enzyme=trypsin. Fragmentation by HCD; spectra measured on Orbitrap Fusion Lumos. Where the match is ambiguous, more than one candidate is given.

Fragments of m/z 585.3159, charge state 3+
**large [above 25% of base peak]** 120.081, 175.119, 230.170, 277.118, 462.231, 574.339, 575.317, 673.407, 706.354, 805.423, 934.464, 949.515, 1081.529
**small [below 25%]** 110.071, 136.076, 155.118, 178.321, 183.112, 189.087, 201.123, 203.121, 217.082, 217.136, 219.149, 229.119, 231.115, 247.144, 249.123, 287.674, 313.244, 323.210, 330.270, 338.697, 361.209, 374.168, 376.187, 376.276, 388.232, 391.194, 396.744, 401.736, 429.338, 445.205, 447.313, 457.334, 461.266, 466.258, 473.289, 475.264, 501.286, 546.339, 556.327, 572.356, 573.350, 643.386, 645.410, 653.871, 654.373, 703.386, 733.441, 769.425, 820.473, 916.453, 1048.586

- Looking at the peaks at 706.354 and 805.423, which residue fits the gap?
  With a residue mass of 99.068, valine (V) matches the gap of 99.069.

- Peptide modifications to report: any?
  Yes. Mods: a TMT 6/10/11-plex tag on K3.

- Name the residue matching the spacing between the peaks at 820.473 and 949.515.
  The gap is 129.042, which matches glutamate (E), residue mass 129.043.

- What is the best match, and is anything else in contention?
  * TDK(+229.16)VFEVMLATDR - high

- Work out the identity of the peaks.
  574.339 b(3), 706.354 y(6), 934.464 y(8), 575.317 y(5), 805.423 y(7), 120.081 immonium F, 230.170 tag ion, 462.231 y(4), 673.407 b(4), 175.119 y(1), 1081.529 y(9), 949.515 b(6), 277.118 internal-FE, 645.410 a(4), 287.674 b(3)++, 473.289 internal-DK(+229.16), 572.356 internal-DK(+229.16)V, 249.123 internal-FE-CO, 217.082 b(2), 219.149 internal-VF-CO, 391.194 y(3), 820.473 b(5), 916.453 y(8)-H2O, 429.338 internal-K(+229.16)V-CO, 376.187 internal-VFE, 457.334 internal-K(+229.16)V, 374.168 y(3)-NH3, 203.121 internal-VM-CO, 1048.586 b(7), 201.123 internal-EV-CO, 475.264 b(6)++, 546.339 a(3), 189.087 a(2), 769.425 y(11)++, 556.327 b(3)-H2O, 231.115 internal-VM, 247.144 internal-VF, 445.205 y(4)-NH3, 466.258 b(6)-H2O++, 229.119 internal-EV, 733.441 internal-K(+229.16)VFE, 401.736 b(5)-H2O++

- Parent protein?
  Protein-L-isoaspartate(D-aspartate) O-methyltransferase (PCMT1, P22061), residues 25 to 37.

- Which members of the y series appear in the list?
  y1, y3, y4, y5, y6, y7, y8, y9 and y11.